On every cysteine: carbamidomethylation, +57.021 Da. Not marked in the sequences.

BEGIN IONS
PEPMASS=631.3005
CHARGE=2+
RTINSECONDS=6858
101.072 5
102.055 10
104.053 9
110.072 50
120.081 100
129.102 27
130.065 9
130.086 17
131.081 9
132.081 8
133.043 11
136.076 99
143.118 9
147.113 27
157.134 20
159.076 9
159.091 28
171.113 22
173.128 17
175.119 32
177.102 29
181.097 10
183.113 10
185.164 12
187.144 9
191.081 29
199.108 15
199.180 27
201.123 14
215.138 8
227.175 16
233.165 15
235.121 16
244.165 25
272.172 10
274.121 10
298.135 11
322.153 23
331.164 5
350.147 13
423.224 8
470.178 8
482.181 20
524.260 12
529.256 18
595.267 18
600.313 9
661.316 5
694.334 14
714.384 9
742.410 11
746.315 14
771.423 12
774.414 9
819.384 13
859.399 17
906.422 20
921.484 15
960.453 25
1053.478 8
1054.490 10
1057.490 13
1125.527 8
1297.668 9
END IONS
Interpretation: GFPTICYFEK, probability 99%
Elemental formula: C60H84N12O16S
Calculated monoisotopic mass: 1260.5849 Da
Precursor error: +1.2 ppm
Intensity explained: 37%
Bonds covered: 6 of 9
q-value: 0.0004
Taxon: Homo sapiens
Precursor neutral mass: 1260.586 Da
Fragment annotation:
mz,ion
147.113,y1+ +K
423.224,y3+ +FE
746.315,y5+ +CY
859.399,y6+ +I
960.453,y7+ +T
1057.490,y8+ +P
529.256,y8++
129.102,y1-H2O+
130.086,y1-NH3+
177.102,a2+
102.055,Imm-E
120.081,Imm-F
133.043,Imm-C(cam)
136.076,Imm-Y

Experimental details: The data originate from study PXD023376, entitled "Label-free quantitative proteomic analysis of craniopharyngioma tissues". This sample is of Homo sapiens origin. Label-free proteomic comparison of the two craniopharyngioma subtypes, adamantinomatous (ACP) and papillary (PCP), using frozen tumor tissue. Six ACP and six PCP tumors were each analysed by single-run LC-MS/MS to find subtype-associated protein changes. Recorded for this sample: material: tumor tissue; clinical group: papillary craniopharyngioma. The digesting enzyme was trypsin. Mass spectrometer Q Exactive Plus, fragmentation HCD.